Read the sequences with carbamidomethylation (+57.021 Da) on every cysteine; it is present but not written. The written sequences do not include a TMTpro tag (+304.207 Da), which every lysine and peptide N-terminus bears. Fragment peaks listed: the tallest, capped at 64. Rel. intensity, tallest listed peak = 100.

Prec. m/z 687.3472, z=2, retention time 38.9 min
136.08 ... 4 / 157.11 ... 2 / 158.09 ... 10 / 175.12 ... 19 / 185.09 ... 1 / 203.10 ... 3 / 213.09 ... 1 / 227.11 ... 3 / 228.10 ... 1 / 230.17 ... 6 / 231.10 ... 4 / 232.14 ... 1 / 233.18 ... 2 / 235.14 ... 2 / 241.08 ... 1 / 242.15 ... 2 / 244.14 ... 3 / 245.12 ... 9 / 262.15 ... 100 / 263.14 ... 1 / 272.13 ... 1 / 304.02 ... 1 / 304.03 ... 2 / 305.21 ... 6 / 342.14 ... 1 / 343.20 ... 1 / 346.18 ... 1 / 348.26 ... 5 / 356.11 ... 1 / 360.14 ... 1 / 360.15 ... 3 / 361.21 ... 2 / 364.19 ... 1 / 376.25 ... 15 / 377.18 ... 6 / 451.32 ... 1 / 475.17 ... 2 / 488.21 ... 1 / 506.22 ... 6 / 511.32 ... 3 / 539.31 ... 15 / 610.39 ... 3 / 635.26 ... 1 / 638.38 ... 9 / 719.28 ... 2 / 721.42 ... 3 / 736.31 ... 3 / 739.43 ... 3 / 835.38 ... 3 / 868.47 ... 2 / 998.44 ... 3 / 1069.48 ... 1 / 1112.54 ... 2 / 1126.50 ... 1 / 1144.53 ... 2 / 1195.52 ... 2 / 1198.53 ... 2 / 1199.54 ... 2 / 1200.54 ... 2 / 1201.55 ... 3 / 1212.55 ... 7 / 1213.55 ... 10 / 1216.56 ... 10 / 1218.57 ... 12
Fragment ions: y(1) = 175.12, y(2) = 262.15, y(3) = 377.18, y(4) = 506.22, y(5) = 635.26, y(6) = 736.31, y(7) = 835.38, y(8) = 998.44, b(1) = 376.25, b(2) = 539.31, b(3) = 638.38, b(4) = 739.43, b(5) = 868.47, b(7) = 1112.54, y(1)-H2O = 157.11, y(1)-NH3 = 158.09, y(2)-H2O = 244.14, y(2)-NH3 = 245.12, y(3)-NH3 = 360.15, y(4)-H2O = 488.21, y(6)-NH3 = 719.28, b(4)-H2O = 721.42, a(1) = 348.26, a(2) = 511.32, a(3) = 610.39, int(TE-CO) = 203.10, int(TE-H2O) = 213.09, int(TE) = 231.10, int(YV-CO) = 235.14, int(YV) = 263.14, int(YVT-H2O) = 346.18, int(TEE) = 360.14, int(YVT) = 364.19, int(TEED) = 475.17, immonium Y = 136.08, tag ion = 305.21
Interpretation: AYVTEEDSR
Est. probability: 99%
Precursor mass error: +0.2 ppm | Bond coverage: 8 of 8 | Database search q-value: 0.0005 | Measured neutral mass: 1372.680 Da | Peptide ends: one end was not made by the enzyme | Residues the ladder does not order: none

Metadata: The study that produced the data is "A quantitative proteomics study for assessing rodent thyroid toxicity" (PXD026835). Taxonomy: Rattus norvegicus. The sample: strain: Wistar (RjHan:WI), male; material: liver; fraction: 2. Digestion enzyme: trypsin. Recorded with HCD fragmentation (instrument: Q Exactive HF).